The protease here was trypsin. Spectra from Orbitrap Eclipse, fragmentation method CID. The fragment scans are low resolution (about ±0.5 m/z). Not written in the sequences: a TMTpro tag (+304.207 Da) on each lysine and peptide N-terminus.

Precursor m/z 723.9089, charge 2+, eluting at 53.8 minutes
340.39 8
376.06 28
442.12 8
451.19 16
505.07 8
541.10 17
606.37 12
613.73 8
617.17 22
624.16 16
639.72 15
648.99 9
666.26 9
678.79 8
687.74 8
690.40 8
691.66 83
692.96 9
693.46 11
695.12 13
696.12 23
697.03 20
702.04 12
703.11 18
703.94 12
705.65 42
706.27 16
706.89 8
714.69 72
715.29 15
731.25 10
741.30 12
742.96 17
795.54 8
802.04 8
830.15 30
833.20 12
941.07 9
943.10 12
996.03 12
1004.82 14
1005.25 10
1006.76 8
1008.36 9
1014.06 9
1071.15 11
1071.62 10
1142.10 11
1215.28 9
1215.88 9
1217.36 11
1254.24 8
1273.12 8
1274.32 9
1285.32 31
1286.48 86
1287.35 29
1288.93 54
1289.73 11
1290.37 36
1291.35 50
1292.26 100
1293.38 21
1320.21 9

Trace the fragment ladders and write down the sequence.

In neutral form, the 2+ precursor at m/z 723.9089 has a mass of 1445.803 Da.

y-ion series, C-terminus onward, starting at 19.018 (water plus a proton):
y1 451.19: +432.17 = K(+304.21)
y3 742.96: +291.77 = perhaps E + Y (order unknown)
y4 830.15: +87.19 = S
y6 1071.62: +241.47 = perhaps L/I + Q (order unknown)
Interval from the last y ion to the full peptide (MH+): 375.19 = A with the terminal +304.21

b ladder as read from the N-terminus, with a proton (1.007) as the base:
b1 376.06: +375.05 = A with the terminal +304.21
b3 617.17: +241.11 = perhaps L/I + Q (order unknown)
b5 833.20: +216.03 = perhaps C + L/I, or D + T, or E + S (order unknown)
Difference between MH+ less water and the last b ion: 595.60 = perhaps K(+304.21) + Y (order unknown)

From b 833.20, y 742.96 and the neutral mass: 128.34 = E
From b 833.20, y 451.19 and the neutral mass: 163.43 = maybe Y

The steps fix A{241.11}SE{163.43}K, where a mass stands for residues that they leave open.

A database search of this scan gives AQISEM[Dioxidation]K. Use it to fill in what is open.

241.11: QI, 241.143 by calculation
163.43: M[Dioxidation], 163.030 by calculation
Its calculated mass is 1445.805 Da, and the precursor gives 1445.803.

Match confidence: 0.90
Peak assignments: 451.19 = y1; 742.96 = y3; 830.15 = y4; 1071.62 = y6; 376.06 = b1; 617.17 = b3; 833.20 = b5; 714.69 = precursor-H2O++